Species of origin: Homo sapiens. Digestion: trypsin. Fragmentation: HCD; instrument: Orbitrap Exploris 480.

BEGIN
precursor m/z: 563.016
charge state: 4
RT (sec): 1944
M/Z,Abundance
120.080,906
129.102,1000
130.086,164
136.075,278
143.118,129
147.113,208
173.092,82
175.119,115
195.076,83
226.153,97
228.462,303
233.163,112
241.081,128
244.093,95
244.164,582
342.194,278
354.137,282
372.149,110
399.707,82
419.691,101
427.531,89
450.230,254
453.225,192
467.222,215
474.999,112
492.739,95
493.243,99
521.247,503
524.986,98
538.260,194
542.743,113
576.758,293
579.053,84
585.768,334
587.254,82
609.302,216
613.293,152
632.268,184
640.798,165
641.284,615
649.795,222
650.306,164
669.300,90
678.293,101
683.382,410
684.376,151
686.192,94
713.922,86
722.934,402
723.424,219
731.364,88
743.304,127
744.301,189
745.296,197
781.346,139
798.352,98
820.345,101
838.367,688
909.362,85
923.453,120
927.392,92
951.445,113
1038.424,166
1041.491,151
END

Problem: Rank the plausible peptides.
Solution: SEHLAAGDGLQEGGEDGPREPK
Reliability: firm, 99%

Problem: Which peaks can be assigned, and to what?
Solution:
129.102 → y_1-18
130.086 → y_1-17
147.113 → y_1
226.153 → y_2-18
228.462 → y_6^3
244.093 → AGD internal
244.164 → y_2
342.194 → y_6^2
354.137 → b_3
372.149 → QEGG internal
399.707 → y_7^2
419.691 → b_9^2
467.222 → b_4
492.739 → y_9^2
493.243 → y_9^2 M+1
521.247 → y_10^2
538.260 → b_5
576.758 → y_11-18^2
585.768 → y_11^2
609.302 → b_6
640.798 → y_12-18^2
641.284 → y_12-17^2
649.795 → y_12^2
669.300 → b_20^3
683.382 → y_6
781.346 → b_8
820.345 → b_9-18
838.367 → b_9
923.453 → a_10
951.445 → b_10
1041.491 → y_10

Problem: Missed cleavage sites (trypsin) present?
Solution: Missed after R19; count 1.